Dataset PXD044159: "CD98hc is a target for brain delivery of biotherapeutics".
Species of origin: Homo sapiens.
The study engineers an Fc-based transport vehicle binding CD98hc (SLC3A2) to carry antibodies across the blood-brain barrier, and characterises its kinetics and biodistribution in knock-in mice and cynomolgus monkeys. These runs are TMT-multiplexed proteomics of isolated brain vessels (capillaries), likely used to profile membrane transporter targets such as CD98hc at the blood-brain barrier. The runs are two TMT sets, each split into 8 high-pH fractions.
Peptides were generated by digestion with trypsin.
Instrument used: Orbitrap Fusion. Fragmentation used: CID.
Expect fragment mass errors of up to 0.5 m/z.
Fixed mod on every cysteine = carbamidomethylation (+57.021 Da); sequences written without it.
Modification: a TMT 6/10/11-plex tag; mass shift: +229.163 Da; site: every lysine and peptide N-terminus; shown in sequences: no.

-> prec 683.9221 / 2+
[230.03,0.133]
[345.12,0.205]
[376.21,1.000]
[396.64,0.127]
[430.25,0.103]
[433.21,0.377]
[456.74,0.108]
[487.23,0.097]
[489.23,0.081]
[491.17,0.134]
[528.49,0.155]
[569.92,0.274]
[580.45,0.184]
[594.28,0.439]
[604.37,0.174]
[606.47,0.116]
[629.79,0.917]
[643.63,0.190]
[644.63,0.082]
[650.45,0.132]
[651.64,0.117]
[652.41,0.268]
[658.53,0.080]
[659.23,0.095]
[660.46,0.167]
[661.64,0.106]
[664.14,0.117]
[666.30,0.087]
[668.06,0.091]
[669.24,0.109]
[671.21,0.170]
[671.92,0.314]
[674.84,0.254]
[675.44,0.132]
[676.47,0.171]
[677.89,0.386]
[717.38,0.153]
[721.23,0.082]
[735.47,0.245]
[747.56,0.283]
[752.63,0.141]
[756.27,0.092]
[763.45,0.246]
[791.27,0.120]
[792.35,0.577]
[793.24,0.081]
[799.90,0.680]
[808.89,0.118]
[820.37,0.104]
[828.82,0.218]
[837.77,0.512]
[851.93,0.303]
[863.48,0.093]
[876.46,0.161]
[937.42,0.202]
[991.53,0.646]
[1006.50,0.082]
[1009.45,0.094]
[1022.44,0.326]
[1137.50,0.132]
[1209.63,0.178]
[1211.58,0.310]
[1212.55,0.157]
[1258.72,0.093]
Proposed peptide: SLGYLLDK
Estimated confidence: confident, 99%
Calculated mass: 1365.8273 Da | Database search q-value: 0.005 | Protein: Sodium/hydrogen exchanger 1 (SLC9A1, P19634)
Peak annotations: y1 (376.21) | b2 (430.25) | b3 (487.23) | y2 (491.17) | y3 (604.37) | b4 (650.45) | precursor-H2O^2 (674.84) | y4 (717.38) | b5 (763.45) | y5-NH3 (863.48) | b6 (876.46) | y6 (937.42) | b7 (991.53)